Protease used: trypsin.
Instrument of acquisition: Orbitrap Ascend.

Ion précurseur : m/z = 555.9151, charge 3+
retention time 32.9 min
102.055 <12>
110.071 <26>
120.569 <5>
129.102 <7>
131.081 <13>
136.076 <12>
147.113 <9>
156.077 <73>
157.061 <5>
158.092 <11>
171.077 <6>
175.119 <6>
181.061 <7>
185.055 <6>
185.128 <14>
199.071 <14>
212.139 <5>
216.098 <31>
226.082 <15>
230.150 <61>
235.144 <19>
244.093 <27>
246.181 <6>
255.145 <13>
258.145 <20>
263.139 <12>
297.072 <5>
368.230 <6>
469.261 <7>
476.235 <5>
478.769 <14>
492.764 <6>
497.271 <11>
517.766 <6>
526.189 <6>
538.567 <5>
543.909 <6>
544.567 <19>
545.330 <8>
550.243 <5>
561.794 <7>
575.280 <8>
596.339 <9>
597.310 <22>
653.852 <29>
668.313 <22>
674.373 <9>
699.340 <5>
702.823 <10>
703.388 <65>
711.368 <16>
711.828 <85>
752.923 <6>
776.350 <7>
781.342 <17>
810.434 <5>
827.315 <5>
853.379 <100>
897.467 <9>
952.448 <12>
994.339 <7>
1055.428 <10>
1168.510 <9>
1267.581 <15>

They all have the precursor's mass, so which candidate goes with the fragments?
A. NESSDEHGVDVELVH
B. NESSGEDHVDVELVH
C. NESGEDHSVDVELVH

The answer is C.

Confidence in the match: 99%
What each peak is: y1 156.077 | y2 255.145 | y3 368.230 | y4 497.271 | y5 596.339 | y6 711.368 | y7 810.434 | y8 897.467 | y9 2+ 517.766 | y10 2+ 575.280 | y12 2+ 668.313 | y13 2+ 711.828 | y14 2+ 776.350 | b2 244.093 | y13-H2O 2+ 702.823 | b2-H2O 226.082 | a2 216.098 | precursor-NH3 3+ 550.243 | immonium E 102.055 | immonium H 110.071